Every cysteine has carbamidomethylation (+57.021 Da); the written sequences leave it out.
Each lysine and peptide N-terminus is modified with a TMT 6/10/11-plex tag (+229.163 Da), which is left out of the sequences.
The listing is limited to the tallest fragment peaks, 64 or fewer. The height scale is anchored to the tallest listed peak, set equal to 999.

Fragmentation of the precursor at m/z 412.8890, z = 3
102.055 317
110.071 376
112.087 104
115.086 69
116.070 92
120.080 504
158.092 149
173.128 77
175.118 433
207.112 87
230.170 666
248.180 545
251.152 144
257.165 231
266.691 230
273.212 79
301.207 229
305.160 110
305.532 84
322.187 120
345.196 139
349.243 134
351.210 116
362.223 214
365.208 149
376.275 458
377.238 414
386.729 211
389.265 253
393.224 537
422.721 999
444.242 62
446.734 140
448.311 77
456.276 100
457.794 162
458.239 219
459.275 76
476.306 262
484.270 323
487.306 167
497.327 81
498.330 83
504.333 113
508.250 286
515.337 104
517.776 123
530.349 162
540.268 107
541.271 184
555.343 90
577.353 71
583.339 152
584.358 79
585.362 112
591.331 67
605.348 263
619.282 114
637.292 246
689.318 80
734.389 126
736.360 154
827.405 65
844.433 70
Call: DRVEDAFR
Confidence in the match: 0.99
Theoretical neutral mass: 1235.6461 Da
Precursor error: -0.8 ppm
Matched intensity: 48%
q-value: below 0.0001
Protein: Fatty acid synthase (FASN, A0ABI7YDG3)
Position in protein: 1989-1996
Taxon: Felis catus
Observed mass: 1235.645 Da
Order not shown by the fragments: none
Peak identities: imm. E (102.06), imm. R-NH3 (112.09), imm. F (120.08), y1-NH3 (158.09), y1 (175.12), whole tag (230.17), b2 2+ (251.15), y2-NH3 (305.16), y2 (322.19), b1 (345.20), b4 2+ (365.21), y3 (393.22), b5 2+ (422.72), y7 2+ (446.73), b6 2+ (458.24), b2-NH3 (484.27), y4 (508.25), b3-NH3 (583.34), y5-H2O (619.28), y5 (637.29), y6 (736.36), b5-NH3 (827.41), b5 (844.43)

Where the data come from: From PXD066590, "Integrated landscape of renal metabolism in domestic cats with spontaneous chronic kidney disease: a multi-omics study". Source organism: Felis catus. Sample conditions: material: kidney cortex. The digesting enzyme was trypsin. MS instrument: Orbitrap Fusion Lumos.